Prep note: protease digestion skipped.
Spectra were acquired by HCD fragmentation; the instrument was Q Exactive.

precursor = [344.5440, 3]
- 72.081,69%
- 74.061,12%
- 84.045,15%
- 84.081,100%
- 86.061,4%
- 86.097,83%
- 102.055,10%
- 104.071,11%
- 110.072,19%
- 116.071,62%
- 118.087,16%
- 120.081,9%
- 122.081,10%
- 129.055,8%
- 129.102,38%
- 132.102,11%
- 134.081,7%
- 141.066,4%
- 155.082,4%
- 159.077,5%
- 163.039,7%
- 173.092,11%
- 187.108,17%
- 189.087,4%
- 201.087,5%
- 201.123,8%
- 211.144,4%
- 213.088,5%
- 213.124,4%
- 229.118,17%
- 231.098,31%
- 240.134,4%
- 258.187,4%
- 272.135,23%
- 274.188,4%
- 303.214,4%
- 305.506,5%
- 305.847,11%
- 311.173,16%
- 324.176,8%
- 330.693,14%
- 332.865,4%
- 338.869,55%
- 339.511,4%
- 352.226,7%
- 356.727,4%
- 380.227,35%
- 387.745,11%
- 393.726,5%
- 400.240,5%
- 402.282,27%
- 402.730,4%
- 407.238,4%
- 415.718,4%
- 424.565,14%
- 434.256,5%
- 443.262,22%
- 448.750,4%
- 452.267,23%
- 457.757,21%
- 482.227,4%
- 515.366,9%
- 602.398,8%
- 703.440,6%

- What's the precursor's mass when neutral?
  The value is 1030.610 Da, the product of (m/z − 1.00728) and 3.

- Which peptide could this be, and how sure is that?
  KEATSIKRV
Confidence: very high

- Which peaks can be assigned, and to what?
  imm. V 72.081
imm. T 74.061
imm. E-18 84.045
imm. K-17 84.081
imm. L/I 86.097
imm. E 102.055
y1 118.087
b2-18 240.134
y4^2 258.187
y2 274.188
b3-18 311.173
precursor-17^3 338.869
y6^2 352.226
y7^2 387.745
y3 402.282
y8-18^2 443.262
y8^2 452.267
y4 515.366
y5 602.398
y6 703.440

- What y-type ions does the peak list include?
  y1, y2, y3, y4, y5, y6, y7 and y8.